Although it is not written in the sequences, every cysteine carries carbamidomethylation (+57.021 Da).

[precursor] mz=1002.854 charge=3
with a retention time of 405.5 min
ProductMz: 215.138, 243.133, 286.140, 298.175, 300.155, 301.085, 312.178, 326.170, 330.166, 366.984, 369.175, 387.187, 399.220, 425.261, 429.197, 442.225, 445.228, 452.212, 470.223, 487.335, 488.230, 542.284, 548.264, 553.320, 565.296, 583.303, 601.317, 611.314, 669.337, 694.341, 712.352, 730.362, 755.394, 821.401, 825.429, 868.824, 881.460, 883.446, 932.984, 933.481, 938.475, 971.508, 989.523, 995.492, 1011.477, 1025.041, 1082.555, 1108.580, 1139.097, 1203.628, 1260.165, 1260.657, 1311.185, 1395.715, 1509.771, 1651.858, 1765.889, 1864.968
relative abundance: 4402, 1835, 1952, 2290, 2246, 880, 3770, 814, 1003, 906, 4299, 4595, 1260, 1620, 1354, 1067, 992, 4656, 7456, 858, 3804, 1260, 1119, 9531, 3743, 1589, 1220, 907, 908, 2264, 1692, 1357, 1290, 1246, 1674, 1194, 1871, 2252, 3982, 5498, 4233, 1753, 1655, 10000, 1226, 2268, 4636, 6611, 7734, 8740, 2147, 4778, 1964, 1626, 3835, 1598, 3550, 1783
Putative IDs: {"GDITTLEIDAIVNAANSSLLGGGGVDGAIHR": 0.99}
Chemical formula: C127H212N38O46
Calculated monoisotopic mass: 3005.5418 Da
Matched intensity: 83%
Bond coverage: 20 of 30
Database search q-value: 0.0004
Peak labels: 215.138 (internal IT), 243.133 (internal LE), 286.140 (b3), 300.155 (internal IDA), 312.178 (y2), 330.166 (internal DIT), 369.175 (b4-H2O), 387.187 (b4), 399.220 (internal DAIV), 425.261 (y3), 429.197 (internal EIDA), 445.228 (internal TTLE), 470.223 (b5-H2O), 488.230 (b5), 553.320 (y5), 583.303 (b6-H2O), 601.317 (b6), 712.352 (b7-H2O), 730.362 (b7), 755.394 (y16++), 825.429 (b8-H2O), 881.460 (y9), 883.446 (y19++), 932.984 (y20++), 933.481 (y20++ isotope), 938.475 (y10), 989.523 (y21++), 995.492 (y11), 1025.041 (y22++), 1082.555 (y23++), 1108.580 (y12), 1139.097 (y24++), 1203.628 (y25++), 1260.165 (y26++), 1260.657 (y26++ isotope), 1395.715 (y15), 1509.771 (y16), 1651.858 (y18), 1765.889 (y19), 1864.968 (y20)

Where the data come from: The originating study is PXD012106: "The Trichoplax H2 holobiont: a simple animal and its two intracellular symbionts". The sample was prepared from Trichoplax sp. H2. Recorded for this sample: material: whole animals. Cleavage enzyme: trypsin. The mass spectrometer used was Q Exactive, with HCD as the fragmentation method.